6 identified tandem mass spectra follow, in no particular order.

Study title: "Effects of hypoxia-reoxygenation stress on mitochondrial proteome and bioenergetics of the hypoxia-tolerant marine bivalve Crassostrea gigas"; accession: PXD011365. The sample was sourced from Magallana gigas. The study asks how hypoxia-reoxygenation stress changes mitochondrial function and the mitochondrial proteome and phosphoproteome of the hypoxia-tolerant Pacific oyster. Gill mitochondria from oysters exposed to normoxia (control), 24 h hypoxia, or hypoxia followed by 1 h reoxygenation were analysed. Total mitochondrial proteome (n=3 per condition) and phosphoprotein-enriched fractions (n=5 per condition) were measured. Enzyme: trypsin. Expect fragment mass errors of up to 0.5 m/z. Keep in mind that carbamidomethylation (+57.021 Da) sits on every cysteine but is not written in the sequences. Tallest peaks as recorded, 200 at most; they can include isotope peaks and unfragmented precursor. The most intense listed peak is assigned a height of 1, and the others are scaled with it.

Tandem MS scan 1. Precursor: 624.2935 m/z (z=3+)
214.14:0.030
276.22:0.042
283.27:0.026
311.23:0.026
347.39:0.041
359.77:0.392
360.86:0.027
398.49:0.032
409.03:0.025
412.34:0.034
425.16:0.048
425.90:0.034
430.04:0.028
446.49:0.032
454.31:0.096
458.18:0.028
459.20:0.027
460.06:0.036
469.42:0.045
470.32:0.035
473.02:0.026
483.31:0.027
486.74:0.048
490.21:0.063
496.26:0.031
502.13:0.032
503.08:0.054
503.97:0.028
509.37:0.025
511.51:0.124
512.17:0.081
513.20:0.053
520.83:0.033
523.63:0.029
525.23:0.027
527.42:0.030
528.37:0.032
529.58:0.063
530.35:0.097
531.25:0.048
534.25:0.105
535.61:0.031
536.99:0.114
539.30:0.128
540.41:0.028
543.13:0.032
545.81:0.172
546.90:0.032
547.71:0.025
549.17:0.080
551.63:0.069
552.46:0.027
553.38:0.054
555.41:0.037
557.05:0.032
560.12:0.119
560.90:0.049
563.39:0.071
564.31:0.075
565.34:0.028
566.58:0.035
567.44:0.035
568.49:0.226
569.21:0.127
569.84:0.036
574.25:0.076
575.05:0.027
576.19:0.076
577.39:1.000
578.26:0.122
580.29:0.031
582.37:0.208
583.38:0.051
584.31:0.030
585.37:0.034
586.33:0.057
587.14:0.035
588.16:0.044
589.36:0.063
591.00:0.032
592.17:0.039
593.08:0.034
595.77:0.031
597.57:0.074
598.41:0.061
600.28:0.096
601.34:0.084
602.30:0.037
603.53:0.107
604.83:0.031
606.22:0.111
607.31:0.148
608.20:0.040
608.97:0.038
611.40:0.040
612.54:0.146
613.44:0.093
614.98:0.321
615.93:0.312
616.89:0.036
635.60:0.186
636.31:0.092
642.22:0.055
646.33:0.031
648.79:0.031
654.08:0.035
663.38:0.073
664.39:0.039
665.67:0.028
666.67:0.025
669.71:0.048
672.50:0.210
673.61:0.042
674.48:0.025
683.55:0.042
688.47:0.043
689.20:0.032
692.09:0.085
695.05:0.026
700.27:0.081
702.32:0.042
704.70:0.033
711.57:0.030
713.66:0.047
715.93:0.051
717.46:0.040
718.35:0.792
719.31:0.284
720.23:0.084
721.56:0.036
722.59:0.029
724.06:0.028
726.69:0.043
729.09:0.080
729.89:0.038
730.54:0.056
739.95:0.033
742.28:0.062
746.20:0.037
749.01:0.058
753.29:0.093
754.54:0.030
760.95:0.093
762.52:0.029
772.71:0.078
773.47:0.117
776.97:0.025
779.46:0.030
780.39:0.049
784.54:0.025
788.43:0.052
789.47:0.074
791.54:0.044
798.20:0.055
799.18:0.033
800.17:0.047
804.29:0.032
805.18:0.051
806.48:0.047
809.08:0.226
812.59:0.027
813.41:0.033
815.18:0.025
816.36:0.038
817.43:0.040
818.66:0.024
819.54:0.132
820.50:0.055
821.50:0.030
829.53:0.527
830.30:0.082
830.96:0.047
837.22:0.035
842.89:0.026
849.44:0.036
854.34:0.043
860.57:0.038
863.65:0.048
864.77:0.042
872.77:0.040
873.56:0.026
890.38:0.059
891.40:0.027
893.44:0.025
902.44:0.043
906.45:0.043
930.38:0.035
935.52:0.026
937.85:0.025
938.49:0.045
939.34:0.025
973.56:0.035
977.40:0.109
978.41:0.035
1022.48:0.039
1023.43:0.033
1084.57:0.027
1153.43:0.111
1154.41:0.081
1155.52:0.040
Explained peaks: 534.25 -> y4, 718.35 -> y6, 359.77 -> y6^2, 906.45 -> y8, 829.53 -> y15^2, 214.14 -> b2, 780.39 -> b7, 1022.48 -> b10, 512.17 -> b10^2, 1153.43 -> b11, 577.39 -> b11^2, 700.27 -> y6-18, 568.49 -> b11-18^2, 719.31 -> y6+i, 1154.41 -> b11+i
First choice: NVLGHMQQGGMPSPFDR (99%)
Measured neutral mass: 1869.859 Da | Stretches of unproven order: N1-V2, L3-Q7, Q8-G9, P12-S13, P14-R17

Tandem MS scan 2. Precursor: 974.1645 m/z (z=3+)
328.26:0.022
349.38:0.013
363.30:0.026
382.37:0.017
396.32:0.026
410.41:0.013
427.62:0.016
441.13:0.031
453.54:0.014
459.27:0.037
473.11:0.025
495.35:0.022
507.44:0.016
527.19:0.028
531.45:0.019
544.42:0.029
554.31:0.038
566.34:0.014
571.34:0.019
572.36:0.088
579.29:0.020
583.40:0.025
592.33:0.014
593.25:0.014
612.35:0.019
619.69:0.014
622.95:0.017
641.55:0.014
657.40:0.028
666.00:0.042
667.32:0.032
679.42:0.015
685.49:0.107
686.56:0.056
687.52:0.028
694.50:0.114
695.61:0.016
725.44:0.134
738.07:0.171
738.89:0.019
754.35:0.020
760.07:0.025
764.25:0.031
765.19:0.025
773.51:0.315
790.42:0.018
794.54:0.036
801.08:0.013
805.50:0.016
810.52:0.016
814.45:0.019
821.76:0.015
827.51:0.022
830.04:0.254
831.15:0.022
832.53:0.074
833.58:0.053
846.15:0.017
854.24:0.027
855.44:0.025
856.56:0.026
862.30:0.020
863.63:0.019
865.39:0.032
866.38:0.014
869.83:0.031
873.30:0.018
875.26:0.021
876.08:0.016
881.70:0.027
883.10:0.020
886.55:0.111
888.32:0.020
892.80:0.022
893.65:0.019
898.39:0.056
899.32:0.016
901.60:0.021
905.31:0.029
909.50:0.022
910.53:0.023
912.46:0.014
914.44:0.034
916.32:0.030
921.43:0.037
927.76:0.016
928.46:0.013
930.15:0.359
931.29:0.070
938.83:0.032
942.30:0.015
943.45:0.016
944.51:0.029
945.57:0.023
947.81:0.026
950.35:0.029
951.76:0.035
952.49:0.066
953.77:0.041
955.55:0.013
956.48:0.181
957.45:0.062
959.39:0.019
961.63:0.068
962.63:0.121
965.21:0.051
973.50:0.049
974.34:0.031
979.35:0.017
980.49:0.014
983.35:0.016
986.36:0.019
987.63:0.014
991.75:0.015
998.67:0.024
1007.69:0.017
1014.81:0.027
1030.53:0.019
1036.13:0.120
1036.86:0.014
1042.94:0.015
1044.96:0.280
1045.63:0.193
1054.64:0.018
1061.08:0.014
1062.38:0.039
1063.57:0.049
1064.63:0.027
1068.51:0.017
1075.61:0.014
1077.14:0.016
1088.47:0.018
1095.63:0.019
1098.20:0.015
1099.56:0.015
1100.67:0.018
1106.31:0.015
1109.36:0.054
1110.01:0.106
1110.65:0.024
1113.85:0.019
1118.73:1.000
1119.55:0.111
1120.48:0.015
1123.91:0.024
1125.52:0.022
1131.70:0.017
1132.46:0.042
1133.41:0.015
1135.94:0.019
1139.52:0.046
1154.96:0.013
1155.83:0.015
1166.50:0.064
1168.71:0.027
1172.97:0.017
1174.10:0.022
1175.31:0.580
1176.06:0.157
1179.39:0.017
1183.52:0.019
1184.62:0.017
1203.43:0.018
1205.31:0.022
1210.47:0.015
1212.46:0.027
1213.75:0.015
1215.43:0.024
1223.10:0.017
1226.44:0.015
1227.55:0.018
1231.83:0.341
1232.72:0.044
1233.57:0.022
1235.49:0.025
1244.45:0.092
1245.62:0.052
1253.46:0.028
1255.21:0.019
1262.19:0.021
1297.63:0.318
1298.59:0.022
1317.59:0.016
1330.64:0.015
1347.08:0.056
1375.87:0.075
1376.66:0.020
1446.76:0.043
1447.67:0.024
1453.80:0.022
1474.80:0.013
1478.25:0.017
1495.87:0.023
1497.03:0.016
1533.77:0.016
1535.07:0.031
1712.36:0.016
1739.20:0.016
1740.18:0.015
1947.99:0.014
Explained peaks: 725.44 -> y7, 694.50 -> y13^2, 738.07 -> y14^2, 773.51 -> y15^2, 830.04 -> y16^2, 886.55 -> y17^2, 930.15 -> y18^2, 1044.96 -> y20^2, 1118.73 -> y21^2, 1175.31 -> y22^2, 1231.83 -> y23^2, 1297.63 -> y24^2, 328.26 -> b3, 459.27 -> b4, 572.36 -> b5, 685.49 -> b6, 832.53 -> b7, 961.63 -> b8, 1375.87 -> b12, 1446.76 -> b13, 1036.13 -> y20-18^2, 1110.01 -> y21-17^2 or y21-18^2, 686.56 -> b6+i, 1447.67 -> b13+i
First choice: DLVMLLFETSLLASGFSLEEPGTHASR (99%)
Measured neutral mass: 2919.472 Da | Stretches of unproven order: D1-V3, G15-E20, P21-R27

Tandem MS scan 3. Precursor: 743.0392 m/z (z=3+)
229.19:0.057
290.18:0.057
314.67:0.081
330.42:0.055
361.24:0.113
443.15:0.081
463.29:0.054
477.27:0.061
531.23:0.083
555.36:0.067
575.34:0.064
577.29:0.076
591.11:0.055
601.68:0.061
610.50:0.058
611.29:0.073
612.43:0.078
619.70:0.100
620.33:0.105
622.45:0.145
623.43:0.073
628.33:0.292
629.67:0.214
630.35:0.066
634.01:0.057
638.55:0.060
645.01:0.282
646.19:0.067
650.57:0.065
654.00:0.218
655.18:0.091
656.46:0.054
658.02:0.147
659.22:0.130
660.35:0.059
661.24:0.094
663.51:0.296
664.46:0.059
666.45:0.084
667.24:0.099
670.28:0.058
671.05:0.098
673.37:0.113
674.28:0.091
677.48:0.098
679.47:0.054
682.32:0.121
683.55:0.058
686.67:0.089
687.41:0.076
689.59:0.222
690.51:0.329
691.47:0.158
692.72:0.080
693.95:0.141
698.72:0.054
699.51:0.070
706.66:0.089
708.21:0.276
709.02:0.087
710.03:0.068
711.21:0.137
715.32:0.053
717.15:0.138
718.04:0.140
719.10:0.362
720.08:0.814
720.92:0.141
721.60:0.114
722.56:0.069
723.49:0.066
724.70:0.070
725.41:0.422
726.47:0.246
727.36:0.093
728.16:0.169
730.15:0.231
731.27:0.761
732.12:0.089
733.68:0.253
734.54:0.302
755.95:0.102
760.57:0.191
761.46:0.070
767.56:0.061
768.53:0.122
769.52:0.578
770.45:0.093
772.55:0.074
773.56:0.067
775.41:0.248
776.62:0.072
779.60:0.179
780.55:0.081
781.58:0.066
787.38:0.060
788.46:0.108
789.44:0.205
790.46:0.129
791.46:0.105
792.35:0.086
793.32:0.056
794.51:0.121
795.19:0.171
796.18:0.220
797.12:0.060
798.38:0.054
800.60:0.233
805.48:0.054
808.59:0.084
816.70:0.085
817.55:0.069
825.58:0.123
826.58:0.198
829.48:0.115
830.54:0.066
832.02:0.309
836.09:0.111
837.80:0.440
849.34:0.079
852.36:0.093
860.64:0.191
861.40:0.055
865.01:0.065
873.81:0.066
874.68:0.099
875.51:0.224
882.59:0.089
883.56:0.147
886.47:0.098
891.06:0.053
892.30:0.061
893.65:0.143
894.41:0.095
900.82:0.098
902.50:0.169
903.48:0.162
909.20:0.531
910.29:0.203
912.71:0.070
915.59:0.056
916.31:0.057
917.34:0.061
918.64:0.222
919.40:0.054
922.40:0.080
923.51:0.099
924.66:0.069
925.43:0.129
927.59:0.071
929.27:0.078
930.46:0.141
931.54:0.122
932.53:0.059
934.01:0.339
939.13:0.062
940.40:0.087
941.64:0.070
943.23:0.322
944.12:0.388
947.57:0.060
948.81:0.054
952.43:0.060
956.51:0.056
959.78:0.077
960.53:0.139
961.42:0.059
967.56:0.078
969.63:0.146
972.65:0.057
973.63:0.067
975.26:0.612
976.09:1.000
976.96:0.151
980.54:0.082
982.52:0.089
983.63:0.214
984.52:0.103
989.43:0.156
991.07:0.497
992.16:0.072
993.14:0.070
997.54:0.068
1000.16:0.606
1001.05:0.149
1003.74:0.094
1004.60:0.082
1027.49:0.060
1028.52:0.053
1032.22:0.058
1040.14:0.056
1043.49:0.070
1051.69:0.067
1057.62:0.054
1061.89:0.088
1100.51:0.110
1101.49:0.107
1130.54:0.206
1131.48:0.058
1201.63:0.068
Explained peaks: 290.18 -> y2, 361.24 -> y3, 531.23 -> y5, 628.33 -> y6, 775.41 -> y7, 922.40 -> y8, 663.51 -> y13^2, 720.08 -> y14^2, 769.52 -> y15^2, 918.64 -> y18^2, 1000.16 -> y19^2, 229.19 -> b2, 463.29 -> b4, 577.29 -> b5, 690.51 -> b6, 789.44 -> b7, 902.50 -> b8, 989.43 -> b9, 800.60 -> b15^2, 934.01 -> b18^2, 969.63 -> b19^2, 691.47 -> b6+i, 790.46 -> b7+i
First choice: DLYANIVLSGGTTM[Oxidation]FPGIADR (99%)
Measured neutral mass: 2226.096 Da | Stretches of unproven order: D1-L2, G10-T13, G17-I18, D20-R21

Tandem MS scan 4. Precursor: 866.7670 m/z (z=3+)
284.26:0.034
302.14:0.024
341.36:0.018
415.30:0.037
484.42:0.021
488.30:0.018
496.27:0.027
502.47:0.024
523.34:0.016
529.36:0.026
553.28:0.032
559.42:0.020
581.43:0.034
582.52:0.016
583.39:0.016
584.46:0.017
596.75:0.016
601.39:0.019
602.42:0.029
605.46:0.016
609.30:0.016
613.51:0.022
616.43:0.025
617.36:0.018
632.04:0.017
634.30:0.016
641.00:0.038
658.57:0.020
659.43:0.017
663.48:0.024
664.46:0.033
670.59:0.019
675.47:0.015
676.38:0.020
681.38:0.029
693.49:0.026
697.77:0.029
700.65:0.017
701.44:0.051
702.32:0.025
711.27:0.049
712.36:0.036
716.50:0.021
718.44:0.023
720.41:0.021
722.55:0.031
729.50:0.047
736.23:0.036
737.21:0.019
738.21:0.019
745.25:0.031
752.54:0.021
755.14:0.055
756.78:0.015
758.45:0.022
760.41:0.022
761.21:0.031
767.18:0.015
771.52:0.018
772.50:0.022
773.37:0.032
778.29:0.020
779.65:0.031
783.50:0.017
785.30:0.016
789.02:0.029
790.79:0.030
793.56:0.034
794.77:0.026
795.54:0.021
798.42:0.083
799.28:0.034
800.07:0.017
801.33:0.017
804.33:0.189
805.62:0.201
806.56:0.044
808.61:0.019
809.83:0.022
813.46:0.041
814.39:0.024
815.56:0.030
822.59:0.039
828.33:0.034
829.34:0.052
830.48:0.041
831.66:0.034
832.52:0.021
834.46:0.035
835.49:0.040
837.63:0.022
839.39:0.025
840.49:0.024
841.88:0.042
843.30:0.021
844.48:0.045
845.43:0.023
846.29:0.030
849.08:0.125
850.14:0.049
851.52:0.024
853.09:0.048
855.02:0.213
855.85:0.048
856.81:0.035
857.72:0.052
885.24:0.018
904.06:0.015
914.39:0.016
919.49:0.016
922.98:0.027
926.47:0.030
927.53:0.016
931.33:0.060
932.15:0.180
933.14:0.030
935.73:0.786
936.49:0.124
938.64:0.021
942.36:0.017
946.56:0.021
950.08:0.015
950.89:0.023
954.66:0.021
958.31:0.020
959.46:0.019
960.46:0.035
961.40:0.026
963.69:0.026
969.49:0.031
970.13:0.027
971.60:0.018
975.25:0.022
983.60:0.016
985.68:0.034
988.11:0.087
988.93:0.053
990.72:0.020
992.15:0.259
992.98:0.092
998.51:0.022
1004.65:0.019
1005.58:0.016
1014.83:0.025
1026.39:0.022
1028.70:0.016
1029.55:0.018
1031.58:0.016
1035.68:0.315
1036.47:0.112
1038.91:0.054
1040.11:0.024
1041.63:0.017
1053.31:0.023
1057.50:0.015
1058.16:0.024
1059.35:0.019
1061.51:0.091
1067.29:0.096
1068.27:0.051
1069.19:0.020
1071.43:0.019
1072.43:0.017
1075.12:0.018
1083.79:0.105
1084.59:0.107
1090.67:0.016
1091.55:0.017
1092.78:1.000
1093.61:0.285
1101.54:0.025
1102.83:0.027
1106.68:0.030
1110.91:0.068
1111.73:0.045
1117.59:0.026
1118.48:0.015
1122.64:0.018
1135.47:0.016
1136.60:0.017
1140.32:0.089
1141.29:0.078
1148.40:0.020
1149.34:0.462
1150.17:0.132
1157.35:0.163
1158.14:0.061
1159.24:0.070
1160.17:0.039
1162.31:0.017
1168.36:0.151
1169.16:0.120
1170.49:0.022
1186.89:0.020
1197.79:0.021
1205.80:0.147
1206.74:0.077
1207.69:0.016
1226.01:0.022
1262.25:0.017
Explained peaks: 496.27 -> y4, 553.28 -> y5, 681.38 -> y6, 844.48 -> y7, 1117.59 -> y10, 805.62 -> y14^2, 935.73 -> y16^2, 992.15 -> y17^2, 1035.68 -> y18^2, 1092.78 -> y19^2, 1149.34 -> y20^2, 804.33 -> y21^3, 302.14 -> b3, 415.30 -> b4, 529.36 -> b5, 729.50 -> b7, 1083.79 -> y19-18^2, 1140.32 -> y20-18^2, 1205.80 -> y21^2 or b11, 845.43 -> y7+i, 1118.48 -> y10+i
First choice: STLINSLFLTDLYSADYQGPSHR (99%)
Measured neutral mass: 2597.279 Da | Stretches of unproven order: S1-T2, F8-L9, T10-Y13, S14-D16, P20-R23

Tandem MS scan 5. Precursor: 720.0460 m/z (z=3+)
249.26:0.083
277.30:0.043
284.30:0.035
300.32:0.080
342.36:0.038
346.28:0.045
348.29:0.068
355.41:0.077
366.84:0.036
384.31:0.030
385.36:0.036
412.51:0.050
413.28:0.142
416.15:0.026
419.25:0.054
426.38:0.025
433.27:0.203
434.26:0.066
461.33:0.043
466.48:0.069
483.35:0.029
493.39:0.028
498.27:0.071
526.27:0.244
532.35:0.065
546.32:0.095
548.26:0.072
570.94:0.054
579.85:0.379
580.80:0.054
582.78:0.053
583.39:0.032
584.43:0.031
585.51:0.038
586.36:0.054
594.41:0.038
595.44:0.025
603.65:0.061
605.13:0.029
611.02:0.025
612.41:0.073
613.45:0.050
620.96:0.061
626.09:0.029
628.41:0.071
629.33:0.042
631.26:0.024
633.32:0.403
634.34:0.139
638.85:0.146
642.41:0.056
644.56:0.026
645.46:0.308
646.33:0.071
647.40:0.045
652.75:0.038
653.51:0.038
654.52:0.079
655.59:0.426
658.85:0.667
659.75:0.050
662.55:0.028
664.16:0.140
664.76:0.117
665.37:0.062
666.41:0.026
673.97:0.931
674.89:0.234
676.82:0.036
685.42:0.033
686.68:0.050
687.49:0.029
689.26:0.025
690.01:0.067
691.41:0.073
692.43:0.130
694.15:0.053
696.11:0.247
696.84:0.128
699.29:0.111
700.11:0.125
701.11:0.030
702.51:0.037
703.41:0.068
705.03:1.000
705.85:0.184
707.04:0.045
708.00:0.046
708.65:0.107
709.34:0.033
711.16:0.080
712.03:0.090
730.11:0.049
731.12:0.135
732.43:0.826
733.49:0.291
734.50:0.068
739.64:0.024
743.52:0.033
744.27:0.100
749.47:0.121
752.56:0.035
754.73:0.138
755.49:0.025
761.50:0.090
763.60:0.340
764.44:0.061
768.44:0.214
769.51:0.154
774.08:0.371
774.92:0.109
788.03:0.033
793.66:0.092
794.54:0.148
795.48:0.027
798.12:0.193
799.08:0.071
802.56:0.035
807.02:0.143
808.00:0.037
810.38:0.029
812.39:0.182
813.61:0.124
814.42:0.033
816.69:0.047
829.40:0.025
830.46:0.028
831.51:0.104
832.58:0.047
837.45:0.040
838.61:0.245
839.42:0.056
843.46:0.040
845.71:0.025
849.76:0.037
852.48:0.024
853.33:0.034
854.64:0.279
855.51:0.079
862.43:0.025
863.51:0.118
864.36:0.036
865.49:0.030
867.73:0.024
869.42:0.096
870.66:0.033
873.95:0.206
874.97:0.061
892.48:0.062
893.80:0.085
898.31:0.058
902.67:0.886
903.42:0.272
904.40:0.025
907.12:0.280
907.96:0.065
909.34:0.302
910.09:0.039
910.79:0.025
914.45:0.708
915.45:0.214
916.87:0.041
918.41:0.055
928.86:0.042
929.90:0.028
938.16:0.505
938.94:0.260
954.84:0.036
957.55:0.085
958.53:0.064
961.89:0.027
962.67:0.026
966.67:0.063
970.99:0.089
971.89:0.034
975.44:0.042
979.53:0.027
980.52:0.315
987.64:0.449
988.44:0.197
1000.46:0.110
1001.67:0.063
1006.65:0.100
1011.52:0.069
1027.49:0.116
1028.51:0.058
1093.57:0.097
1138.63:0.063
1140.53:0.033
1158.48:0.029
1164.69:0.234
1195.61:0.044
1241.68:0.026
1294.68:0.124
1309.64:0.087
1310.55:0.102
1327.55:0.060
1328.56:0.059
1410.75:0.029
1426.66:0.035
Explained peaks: 346.28 -> y3, 433.27 -> y4, 546.32 -> y5, 633.32 -> y6, 732.43 -> y7, 831.51 -> y8, 638.85 -> y12^2, 696.11 -> y13^2, 768.44 -> b7, 1011.52 -> b9, 1327.55 -> b12, 664.76 -> b12^2, 1426.66 -> b13, 763.60 -> b14^2, 807.02 -> b15^2, 863.51 -> b16^2, 907.12 -> b17^2, 970.99 -> b18^2, 1006.65 -> b19^2, 1309.64 -> b12-18, 705.03 -> b13-18^2, 798.12 -> b15-18^2, 655.59 -> b12-18^2 or b6, 854.64 -> b16-18^2 or a8, 434.26 -> y4+i, 634.34 -> y6+i, 733.49 -> y7+i, 832.58 -> y8+i, 1328.56 -> b12+i
First choice: LLVEEAINEDNSVVSLSQAK (90%)
Measured neutral mass: 2157.116 Da | Stretches of unproven order: L1-I7, D10-S12

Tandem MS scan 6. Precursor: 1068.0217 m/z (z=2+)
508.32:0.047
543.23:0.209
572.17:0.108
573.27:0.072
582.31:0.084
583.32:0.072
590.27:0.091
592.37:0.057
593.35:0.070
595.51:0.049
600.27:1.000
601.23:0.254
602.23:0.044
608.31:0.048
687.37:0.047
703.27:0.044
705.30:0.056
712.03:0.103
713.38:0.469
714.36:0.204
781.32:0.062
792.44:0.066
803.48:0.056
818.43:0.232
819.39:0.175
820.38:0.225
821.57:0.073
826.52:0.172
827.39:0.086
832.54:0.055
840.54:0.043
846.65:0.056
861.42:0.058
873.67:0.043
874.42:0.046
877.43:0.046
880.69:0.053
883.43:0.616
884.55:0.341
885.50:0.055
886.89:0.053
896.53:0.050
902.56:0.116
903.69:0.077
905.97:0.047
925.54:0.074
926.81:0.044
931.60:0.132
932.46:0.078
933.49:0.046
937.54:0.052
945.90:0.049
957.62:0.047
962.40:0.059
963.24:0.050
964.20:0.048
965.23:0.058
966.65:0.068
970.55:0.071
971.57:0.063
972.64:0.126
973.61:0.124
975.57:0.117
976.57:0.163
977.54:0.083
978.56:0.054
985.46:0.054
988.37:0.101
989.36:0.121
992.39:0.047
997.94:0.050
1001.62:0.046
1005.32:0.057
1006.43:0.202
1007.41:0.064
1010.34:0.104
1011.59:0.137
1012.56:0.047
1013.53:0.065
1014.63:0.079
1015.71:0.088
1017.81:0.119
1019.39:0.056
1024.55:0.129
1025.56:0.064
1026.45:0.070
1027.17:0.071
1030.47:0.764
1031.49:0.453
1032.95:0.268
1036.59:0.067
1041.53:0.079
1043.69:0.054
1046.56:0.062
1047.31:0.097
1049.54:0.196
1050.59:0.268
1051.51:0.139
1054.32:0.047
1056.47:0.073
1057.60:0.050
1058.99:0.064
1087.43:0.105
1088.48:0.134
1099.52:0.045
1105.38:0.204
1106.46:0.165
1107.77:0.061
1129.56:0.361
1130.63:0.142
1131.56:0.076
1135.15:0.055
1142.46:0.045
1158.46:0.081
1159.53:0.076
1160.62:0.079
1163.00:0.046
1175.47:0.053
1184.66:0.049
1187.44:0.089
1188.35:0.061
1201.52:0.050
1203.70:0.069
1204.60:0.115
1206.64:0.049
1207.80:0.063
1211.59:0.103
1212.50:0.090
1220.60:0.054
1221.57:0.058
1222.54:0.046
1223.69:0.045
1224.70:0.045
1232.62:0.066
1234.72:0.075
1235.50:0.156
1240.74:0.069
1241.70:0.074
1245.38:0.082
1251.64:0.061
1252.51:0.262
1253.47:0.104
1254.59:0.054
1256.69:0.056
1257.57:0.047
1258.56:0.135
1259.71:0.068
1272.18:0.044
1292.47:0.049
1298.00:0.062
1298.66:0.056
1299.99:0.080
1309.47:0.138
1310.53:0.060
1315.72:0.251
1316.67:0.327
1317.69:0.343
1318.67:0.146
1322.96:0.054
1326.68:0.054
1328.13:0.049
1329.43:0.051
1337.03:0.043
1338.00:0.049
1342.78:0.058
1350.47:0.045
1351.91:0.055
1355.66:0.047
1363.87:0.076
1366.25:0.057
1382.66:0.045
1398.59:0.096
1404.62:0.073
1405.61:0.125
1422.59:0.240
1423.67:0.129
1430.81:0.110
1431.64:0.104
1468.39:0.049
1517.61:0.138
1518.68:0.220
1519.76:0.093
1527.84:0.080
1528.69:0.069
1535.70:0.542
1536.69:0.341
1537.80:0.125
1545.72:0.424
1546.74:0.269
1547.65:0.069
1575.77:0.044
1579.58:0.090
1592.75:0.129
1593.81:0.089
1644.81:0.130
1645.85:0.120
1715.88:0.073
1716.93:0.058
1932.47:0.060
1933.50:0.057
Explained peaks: 543.23 -> y6, 600.27 -> y7, 713.38 -> y8, 826.52 -> y9, 883.43 -> y10, 1030.47 -> y11, 1129.56 -> y12, 1258.56 -> y13, 1315.72 -> y14, 1430.81 -> y15, 1545.72 -> y16, 1644.81 -> y17, 1715.88 -> y18, 975.57 -> y20^2, 590.27 -> b6, 705.30 -> b7, 820.38 -> b8, 877.43 -> b9, 1006.43 -> b10, 1105.38 -> b11, 1252.51 -> b12, 1309.47 -> b13, 1422.59 -> b14, 1535.70 -> b15, 1592.75 -> b16, 582.31 -> y7-18, 1013.53 -> y11-17, 1298.66 -> y14-17, 572.17 -> b6-18, 988.37 -> b10-18, 989.36 -> b10-17, 1087.43 -> b11-18, 1088.48 -> b11-17, 1235.50 -> b12-17, 1292.47 -> b13-17, 1404.62 -> b14-18, 1405.61 -> b14-17, 1517.61 -> b15-18, 1518.68 -> b15-17, 1575.77 -> b16-17, 601.23 -> y7+i, 714.36 -> y8+i, 821.57 -> b8+i, 827.39 -> y9+i, 884.55 -> y10+i, 1007.41 -> b10+i, 1031.49 -> y11+i, 1106.46 -> b11+i, 1130.63 -> y12+i, 1253.47 -> b12+i, 1259.71 -> y13+i, 1310.53 -> b13+i, 1423.67 -> b14+i, 1431.64 -> y15+i, 1519.76 -> b15-17+i, 1536.69 -> b15+i, 1546.74 -> y16+i, 1593.81 -> b16+i, 1645.85 -> y17+i, 1716.93 -> y18+i
First choice: NASFAVDDGEVFGLLGPNGAGK (99%)
Measured neutral mass: 2134.029 Da | Stretches of unproven order: N1-A2, S3-F4, P17-K22